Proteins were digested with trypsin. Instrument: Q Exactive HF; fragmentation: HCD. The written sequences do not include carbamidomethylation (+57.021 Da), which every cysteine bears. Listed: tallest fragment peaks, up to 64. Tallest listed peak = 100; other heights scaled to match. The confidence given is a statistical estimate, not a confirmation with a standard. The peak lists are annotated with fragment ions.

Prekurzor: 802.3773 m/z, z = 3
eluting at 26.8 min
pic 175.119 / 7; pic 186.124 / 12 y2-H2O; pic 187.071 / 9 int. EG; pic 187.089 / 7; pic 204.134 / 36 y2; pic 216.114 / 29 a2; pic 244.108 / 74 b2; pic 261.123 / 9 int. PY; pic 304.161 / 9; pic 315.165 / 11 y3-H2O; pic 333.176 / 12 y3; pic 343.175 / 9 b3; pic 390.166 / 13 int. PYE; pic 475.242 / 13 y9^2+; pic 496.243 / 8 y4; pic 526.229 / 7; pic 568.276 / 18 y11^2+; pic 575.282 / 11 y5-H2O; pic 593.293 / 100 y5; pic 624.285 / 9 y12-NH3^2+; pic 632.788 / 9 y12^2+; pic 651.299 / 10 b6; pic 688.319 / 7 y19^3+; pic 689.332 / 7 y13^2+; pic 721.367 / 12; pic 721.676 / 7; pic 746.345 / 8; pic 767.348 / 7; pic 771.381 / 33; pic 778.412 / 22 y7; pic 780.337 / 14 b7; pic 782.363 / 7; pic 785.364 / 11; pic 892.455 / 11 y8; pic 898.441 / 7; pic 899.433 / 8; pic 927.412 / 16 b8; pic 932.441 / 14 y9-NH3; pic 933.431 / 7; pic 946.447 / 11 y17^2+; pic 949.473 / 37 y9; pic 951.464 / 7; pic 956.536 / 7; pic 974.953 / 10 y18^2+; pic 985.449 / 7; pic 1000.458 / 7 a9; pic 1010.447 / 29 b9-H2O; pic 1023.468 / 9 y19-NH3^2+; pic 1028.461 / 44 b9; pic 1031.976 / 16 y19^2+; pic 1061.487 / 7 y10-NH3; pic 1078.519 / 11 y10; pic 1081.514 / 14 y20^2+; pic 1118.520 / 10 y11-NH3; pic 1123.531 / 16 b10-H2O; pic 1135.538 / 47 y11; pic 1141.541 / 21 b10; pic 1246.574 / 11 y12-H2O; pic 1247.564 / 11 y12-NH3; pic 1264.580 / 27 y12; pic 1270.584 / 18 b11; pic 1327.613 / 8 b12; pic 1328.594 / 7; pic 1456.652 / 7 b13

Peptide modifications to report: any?
No modification to report.

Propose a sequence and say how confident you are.
GWVNGHEFTIEGEGNGKPYEGK
Reliability: 99%
Also possible: none in contention